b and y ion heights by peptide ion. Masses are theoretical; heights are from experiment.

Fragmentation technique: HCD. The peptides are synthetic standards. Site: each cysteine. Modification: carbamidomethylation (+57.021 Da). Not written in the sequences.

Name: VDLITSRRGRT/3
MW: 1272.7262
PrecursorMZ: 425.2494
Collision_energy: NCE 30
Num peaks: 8
120.066 47 y1
215.103 40 b2
328.187 7 b3
366.715 7 y6++
417.239 20 y7++
473.781 27 y8++
530.323 60 y9++
587.836 100 y10++

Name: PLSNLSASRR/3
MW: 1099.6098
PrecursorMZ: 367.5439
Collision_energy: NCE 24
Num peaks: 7
175.119 3 y1
211.144 6 b2
345.206 2 y6++
402.228 5 y7++
445.744 100 y8++
502.286 89 y9++
576.321 2 y5

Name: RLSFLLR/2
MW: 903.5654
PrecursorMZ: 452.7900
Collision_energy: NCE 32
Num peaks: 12
175.119 100 y1
270.192 2 b2
288.203 5 y2
309.192 1 b5++
357.224 4 b3
401.287 4 y3
504.293 30 b4
548.355 6 y4
617.377 67 b5
635.388 41 y5
730.461 38 b6
748.472 39 y6

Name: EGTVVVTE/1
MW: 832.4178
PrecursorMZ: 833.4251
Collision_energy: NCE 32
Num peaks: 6
249.108 46 y2
288.119 55 b3
348.177 6 y3
387.187 100 b4
486.256 66 b5
585.324 8 b6

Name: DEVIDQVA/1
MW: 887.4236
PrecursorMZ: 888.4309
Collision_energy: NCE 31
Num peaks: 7
189.123 3 y2
245.077 75 b2
344.145 100 b3
457.229 20 b4
572.256 12 b5
700.315 10 b6
799.383 5 b7